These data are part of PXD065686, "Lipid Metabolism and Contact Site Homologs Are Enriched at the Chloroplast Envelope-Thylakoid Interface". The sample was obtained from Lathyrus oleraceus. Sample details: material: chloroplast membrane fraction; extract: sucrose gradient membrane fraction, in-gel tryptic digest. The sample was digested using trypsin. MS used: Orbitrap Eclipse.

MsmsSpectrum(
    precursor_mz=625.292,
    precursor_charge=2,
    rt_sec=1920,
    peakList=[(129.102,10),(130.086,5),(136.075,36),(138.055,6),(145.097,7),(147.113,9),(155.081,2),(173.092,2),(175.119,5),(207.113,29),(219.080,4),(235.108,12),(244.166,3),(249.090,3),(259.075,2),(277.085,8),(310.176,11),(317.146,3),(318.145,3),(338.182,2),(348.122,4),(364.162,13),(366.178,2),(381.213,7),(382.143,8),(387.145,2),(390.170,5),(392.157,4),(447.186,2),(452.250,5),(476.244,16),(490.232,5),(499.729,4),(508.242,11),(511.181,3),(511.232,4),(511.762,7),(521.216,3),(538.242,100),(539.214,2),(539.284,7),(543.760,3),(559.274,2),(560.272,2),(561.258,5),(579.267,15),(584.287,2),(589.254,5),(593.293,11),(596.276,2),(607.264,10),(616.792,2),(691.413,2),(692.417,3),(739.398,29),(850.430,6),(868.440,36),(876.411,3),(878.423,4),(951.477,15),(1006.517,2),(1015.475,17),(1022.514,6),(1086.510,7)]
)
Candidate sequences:
  YAM[Oxidation]ELSSAAYK	very strong
Mods: oxidation on M3; Elemental formula: C55H84N12O19S; Bond coverage: 9 of 10
Matched peaks: [(147.113, "y1"), (310.176, "y2"), (381.213, "y3"), (452.250, "y4"), (539.284, "y5"), (739.398, "y7"), (868.440, "y8"), (1015.475, "y9"), (508.242, "y9(2+)"), (1086.510, "y10"), (543.760, "y10(2+)"), (235.108, "b2"), (382.143, "b3"), (511.181, "b4"), (129.102, "y1-18"), (130.086, "y1-17"), (850.430, "y8-18"), (951.477, "y9-64"), (476.244, "y9-64(2+)"), (499.729, "y9-17(2+)"), (1022.514, "y10-64"), (511.762, "y10-64(2+)"), (318.145, "b3-64"), (447.186, "b4-64"), (560.272, "b5-64"), (876.411, "b9-64"), (207.113, "a2"), (593.293, "parent-64(2+)"), (219.080, "int AM[Oxidation]"), (249.090, "int M[Oxidation]E-28"), (259.075, "int M[Oxidation]E-18"), (277.085, "int M[Oxidation]E"), (317.146, "int SSAA"), (348.122, "int AM[Oxidation]E"), (390.170, "int M[Oxidation]EL"), (136.075, "immonium Y")]